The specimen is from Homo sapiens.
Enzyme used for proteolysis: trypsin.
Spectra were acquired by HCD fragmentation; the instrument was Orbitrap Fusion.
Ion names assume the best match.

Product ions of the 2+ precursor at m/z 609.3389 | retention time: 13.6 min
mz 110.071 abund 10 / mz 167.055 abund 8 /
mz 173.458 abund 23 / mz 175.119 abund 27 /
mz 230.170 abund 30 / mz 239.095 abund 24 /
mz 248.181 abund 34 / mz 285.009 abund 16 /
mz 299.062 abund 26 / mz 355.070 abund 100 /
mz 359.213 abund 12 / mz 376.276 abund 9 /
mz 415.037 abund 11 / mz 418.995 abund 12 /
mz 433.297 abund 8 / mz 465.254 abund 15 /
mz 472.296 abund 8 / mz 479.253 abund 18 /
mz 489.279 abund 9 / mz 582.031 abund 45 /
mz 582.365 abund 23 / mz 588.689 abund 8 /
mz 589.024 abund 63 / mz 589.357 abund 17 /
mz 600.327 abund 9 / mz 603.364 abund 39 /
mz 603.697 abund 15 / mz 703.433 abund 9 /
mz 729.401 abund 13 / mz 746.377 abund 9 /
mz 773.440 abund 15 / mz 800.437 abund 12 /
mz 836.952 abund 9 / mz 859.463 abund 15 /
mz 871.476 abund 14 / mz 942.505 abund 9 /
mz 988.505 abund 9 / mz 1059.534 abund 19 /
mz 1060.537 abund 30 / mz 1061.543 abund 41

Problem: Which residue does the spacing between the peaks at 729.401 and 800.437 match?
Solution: A residue mass of 71.037, that of alanine (A), matches the observed gap of 71.036.

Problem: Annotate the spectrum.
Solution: y1+ 175.119, cleaved tag 230.170, b1+ 359.213, b2+ 472.296, y5+ 489.279, p-H2O++ 600.327, b4+ 729.401, y7+ 746.377, b5+ 800.437, y8+ 859.463, b6+ 871.476, b7+ 942.505

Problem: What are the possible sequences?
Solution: (tmt)-EIQEAAATR, 99%

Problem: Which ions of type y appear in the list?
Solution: y1, y5, y7 and y8.

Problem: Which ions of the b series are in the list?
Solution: b1, b2, b4, b5, b6 and b7.

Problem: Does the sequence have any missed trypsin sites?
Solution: Zero missed sites.